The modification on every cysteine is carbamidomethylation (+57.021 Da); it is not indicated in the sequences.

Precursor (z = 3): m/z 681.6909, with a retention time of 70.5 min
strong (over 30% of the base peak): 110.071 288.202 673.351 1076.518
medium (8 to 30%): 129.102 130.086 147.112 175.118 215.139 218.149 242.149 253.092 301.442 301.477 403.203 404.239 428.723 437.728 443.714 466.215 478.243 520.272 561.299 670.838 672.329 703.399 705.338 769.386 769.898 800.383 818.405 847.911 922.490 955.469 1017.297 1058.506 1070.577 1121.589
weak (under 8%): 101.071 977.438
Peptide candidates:
- GDHRPPLTITHN(+0.98)GDSLLAK 0.90
Calculated mass: 2042.0545 Da
Error: -1.8 ppm
Explained intensity: 35%
Bonds covered: 7 of 18
Observed mass: 2042.051 Da
Residues whose order the peaks leave open: G1-R4, P5-T8, I9-T10, H11-N12, G13-S15
Explained peaks: imm. H 110.071 | y1-H2O 129.102 | y1-NH3 130.086 | y1 147.112 | y2 218.149 | b8-H2O(2+) 428.723 | b8(2+) 437.728 | b4 466.215 | y9(2+) 478.243 | b12(2+) 670.838 | y7 703.399 | b15(2+) 800.383 | b16-H2O(2+) 847.911 | y9 955.469 | b10-H2O 1070.577

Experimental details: Species of origin: Sus scrofa domesticus. Proteolysis was carried out with trypsin. Mass spectrometer: Q Exactive HF. Fragmentation method: HCD.